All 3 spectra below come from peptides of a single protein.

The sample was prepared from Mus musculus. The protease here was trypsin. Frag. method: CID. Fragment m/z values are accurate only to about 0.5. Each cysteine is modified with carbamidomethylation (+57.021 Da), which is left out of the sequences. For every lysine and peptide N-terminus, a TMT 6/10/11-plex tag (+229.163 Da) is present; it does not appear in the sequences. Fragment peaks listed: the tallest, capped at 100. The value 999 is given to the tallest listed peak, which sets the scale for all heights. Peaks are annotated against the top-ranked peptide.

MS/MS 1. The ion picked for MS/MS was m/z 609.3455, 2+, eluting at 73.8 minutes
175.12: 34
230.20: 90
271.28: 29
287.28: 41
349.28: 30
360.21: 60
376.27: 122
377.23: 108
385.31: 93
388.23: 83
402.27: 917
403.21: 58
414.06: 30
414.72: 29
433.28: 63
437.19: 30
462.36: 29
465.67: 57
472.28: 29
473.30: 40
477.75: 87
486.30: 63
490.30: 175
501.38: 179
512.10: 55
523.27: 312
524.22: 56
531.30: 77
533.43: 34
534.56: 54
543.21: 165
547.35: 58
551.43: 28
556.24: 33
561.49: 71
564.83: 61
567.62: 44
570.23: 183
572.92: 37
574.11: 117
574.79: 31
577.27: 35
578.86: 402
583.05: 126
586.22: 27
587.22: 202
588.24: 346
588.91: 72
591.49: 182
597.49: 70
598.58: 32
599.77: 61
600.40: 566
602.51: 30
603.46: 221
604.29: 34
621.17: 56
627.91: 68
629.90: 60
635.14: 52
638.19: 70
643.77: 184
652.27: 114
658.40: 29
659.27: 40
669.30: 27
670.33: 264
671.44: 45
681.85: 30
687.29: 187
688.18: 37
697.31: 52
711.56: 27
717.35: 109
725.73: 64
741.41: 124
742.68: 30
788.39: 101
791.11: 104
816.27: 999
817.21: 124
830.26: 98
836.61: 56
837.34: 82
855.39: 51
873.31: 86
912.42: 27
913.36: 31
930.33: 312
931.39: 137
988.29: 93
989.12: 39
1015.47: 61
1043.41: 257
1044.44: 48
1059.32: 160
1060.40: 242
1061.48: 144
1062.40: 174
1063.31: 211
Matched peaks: 175.12: y1, 402.27: y4, 531.30: y5, 717.35: y6, 830.26: y7, 388.23: b2, 501.38: b3, 687.29: b4, 816.27: b5, 873.31: b6, 930.33: b7, 1043.41: b8, 669.30: b4-H2O, 855.39: b6-H2O, 912.42: b7-H2O, 360.21: a2, 473.30: a3, 600.40: precursor-H2O^2, 403.21: y4+i, 688.18: b4+i, 817.21: b5+i, 1044.44: b8+i
Likeliest peptide: GTLWEGGIR
Conf.: firm
Close rivals: none

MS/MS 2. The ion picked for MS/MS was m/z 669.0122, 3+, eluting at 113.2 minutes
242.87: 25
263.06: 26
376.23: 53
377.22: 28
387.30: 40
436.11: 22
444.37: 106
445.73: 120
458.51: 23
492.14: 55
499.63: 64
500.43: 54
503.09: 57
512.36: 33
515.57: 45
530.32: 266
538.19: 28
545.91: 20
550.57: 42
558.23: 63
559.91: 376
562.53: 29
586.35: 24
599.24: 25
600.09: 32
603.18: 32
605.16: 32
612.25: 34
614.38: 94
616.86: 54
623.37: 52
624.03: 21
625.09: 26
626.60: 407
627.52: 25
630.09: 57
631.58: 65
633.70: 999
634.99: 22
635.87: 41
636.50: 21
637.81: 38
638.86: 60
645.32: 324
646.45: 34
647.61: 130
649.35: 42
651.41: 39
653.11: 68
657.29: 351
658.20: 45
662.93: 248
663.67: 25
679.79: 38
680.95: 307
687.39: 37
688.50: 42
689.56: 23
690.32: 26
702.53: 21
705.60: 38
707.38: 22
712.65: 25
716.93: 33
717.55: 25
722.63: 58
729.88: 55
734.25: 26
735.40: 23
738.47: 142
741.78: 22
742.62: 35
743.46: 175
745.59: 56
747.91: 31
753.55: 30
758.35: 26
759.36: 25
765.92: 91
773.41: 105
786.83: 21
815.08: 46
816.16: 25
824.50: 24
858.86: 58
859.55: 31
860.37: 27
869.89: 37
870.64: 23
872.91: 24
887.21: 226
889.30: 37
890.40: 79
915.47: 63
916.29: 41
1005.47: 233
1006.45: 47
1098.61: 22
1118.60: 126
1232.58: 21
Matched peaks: 530.32: y4, 645.32: y5, 773.41: y6, 887.21: y7, 743.46: b4, 445.73: b5^2, 1005.47: b6, 1118.60: b7, 559.91: b7^2, 680.95: b9^2, 738.47: b10^2, 444.37: b2 or y7^2, 662.93: precursor-H2O^3, 646.45: y5+i, 1006.45: b6+i
Likeliest peptide: TLWLFDINQDPEER
Conf.: firm
Close rivals: none

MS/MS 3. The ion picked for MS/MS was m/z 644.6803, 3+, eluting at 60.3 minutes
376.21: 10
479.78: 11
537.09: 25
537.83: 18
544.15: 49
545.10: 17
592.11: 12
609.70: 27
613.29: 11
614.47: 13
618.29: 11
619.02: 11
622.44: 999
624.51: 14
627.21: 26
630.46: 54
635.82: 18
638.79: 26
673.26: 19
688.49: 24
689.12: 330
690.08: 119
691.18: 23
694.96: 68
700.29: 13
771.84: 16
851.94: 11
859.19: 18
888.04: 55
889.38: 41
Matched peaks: 544.15: y3, 622.44: y9^2, 689.12: b4, 537.09: b7^2, 630.46: b9^2, 694.96: b10^2, 638.79: precursor-H2O^3, 545.10: y3+i, 690.08: b4+i
Likeliest peptide: CALDLRDGEEPAK
Conf.: firm
Close rivals: none

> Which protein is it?
Arylsulfatase B (Arsb, P50429).

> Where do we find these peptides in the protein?
CALDLRDGEEPAK (193-205), GTLWEGGIR (320-328), TLWLFDINQDPEER (472-485).

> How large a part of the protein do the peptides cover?
Covered: 36 of 534 residues = 7%.